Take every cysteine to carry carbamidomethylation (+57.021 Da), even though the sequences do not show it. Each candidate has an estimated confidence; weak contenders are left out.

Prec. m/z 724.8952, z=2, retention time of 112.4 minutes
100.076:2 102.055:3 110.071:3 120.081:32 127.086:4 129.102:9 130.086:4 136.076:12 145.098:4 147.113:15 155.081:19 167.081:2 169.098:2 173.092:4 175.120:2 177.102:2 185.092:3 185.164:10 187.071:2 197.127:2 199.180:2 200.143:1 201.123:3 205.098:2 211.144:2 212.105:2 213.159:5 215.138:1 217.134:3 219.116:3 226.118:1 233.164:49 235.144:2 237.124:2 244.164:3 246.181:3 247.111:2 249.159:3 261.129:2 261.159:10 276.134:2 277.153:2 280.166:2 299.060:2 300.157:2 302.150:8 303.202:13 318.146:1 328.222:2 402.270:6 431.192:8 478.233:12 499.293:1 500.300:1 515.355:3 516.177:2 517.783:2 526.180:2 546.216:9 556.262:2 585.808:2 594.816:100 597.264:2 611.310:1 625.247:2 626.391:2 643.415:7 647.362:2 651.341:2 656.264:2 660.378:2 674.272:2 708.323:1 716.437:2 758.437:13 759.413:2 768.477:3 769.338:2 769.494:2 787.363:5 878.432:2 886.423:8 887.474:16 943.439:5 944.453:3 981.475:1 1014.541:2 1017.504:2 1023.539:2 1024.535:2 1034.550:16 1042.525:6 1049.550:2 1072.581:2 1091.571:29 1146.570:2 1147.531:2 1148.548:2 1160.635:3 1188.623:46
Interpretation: FIPGFEDQLVGVK
Certainty: 99%
Calculated mass: 1447.7711 Da
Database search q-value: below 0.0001
Measured neutral mass: 1447.776 Da
Fragment matches:
| m/z | ion |
|---|---|
| 102.055 | Imm-E |
| 120.081 | Imm-F |
| 127.086 | internal PG-CO |
| 129.102 | y1-H2O+ |
| 130.086 | y1-NH3+ |
| 147.113 | y1+ |
| 155.081 | internal PG |
| 177.102 | internal GF-CO |
| 185.164 | internal LV-CO |
| 205.098 | internal GF |
| 211.144 | internal IP |
| 213.159 | internal LV |
| 233.164 | a2+ |
| 246.181 | y2+ |
| 261.159 | b2+ |
| 302.150 | internal PGF |
| 303.202 | y3+ |
| 402.270 | y4+ |
| 431.192 | internal PGFE |
| 515.355 | y5+ |
| 517.783 | y9++ |
| 546.216 | internal PGFED |
| 585.808 | y11-H2O++ |
| 594.816 | y11++ |
| 626.391 | y6-NH3+ |
| 643.415 | y6+ |
| 674.272 | internal PGFEDQ |
| 758.437 | y7+ |
| 887.474 | y8+ |
| 1034.550 | y9+ |
| 1091.571 | y10+ |
| 1146.570 | b10+ |
| 1188.623 | y11+ |

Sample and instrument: enzyme=trypsin. The instrument in this experiment was Orbitrap Exploris 480; ions were fragmented by HCD.